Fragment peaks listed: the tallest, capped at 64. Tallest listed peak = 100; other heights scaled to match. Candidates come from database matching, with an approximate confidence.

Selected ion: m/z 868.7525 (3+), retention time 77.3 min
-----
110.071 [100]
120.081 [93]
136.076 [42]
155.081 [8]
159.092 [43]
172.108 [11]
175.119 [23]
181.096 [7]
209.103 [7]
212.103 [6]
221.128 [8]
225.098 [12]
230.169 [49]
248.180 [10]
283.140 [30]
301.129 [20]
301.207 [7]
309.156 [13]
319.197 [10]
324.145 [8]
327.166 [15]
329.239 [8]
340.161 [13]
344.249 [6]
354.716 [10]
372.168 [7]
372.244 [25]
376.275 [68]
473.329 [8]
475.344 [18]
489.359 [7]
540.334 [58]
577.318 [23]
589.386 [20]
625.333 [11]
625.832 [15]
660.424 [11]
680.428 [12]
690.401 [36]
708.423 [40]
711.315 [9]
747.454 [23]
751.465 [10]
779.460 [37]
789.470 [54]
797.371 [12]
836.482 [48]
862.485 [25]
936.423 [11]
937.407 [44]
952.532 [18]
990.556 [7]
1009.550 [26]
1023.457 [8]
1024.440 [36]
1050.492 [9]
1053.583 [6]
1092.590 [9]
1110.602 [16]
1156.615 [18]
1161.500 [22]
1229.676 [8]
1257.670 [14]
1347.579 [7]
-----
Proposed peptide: no confident match
Neutral mass: 2603.236 Da

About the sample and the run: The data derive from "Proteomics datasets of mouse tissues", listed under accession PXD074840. The sample comes from Mus musculus. Tissue-resolved proteome and N-glycoproteome atlas of adult male and female C57BL/6N mice across many tissues. Each tissue was analysed as a TMT 11-plex set of five males and five females plus a pooled reference. Experimental condition: strain: C57BL/6N; sex: male and female mixed in TMT set. Digestion: trypsin. Mass spectrometer: Orbitrap Exploris 240. Fragmentation method: HCD.